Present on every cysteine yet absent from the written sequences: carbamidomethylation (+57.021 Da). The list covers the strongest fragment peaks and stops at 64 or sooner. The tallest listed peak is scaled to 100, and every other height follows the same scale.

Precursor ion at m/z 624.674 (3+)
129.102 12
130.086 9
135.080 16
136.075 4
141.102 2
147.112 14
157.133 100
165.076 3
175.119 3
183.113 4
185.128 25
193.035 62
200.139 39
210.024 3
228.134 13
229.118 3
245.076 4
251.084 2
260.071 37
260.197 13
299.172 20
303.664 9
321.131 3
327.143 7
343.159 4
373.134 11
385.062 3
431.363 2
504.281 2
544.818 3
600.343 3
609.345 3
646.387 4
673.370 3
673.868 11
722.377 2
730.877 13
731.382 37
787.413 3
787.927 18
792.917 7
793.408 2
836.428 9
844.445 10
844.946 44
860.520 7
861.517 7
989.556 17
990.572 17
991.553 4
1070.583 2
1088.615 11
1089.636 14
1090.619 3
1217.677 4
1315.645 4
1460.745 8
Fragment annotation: 129.102: y1-18 | 130.086: y1-17 | 147.112: y1 | 157.133: a2 | 185.128: b2 | 260.197: y2 | 299.172: b3 | 343.159: internal NID | 373.134: internal DEQ | 544.818: y9^2 | 600.343: y10-17^2 | 646.387: y5 | 673.370: y11^2 | 722.377: y12-17^2 | 730.877: y12^2 | 787.413: y13^2 | 844.445: y14^2 | 860.520: y7 | 861.517: y7 13C | 989.556: y8 | 1088.615: y9 | 1460.745: y12
Best candidate: AINIDEQVETLRTELK (prob. 99%)
Mods: none
Calculated monoisotopic mass: 1871.0000 Da
Intensity explained: 43%
Bond coverage: 10 of 15
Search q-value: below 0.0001

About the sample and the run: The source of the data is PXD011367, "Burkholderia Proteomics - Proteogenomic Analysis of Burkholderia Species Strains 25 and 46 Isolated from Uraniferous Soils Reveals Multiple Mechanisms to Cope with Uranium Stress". Source species: Burkholderia sp. H5.7(2011). Sample conditions: strain: SRS-46; genome: SAMN08567954; material: cells; treatment: untreated (no uranium); dose: 0 µM uranium; time: 1 day; medium: 4 M medium with 0.04% yeast extract. The proteins underwent trypsin digestion. Tandem mass spectra were obtained on Q Exactive.